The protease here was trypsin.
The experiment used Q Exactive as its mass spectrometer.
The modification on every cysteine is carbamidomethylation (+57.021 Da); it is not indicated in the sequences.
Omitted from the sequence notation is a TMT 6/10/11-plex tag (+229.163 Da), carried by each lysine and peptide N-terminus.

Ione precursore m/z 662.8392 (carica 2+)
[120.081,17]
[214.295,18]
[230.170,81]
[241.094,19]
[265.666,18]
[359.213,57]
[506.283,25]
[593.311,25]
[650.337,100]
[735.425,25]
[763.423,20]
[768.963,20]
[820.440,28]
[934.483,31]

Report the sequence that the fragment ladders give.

The neutral mass is 1323.664 Da for the 2+ precursor at m/z 662.8392.

b ladder (N-terminus first), start = proton (1.007):
b1 359.213: +358.206 = E with the terminal +229.16
b2 506.283: +147.070 = F
b3 593.311: +87.028 = S
b4 650.337: +57.026 = G
b5 763.423: +113.086 = L/I
b6 820.440: +57.017 = G
b7 934.483: +114.043 = N
Interval from the last b ion to the full peptide (MH+ less H2O): 372.18 = possibly W + W

Putting the steps together: EFSGLGN[372.18 Da]. This is not a full sequence. Read L as L or I.

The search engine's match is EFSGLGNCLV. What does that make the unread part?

The gap of 372.18 is C(+57.02)LV, calculated 372.183.
The peptide's calculated mass is 1323.670 Da.

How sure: 99%
Ions assigned:
- 120.08: Imm-F
- 230.17: whole tag
- 359.21: b1
- 506.28: b2
- 593.31: b3
- 650.34: b4
- 735.43: a5
- 763.42: b5
- 820.44: b6
- 934.48: b7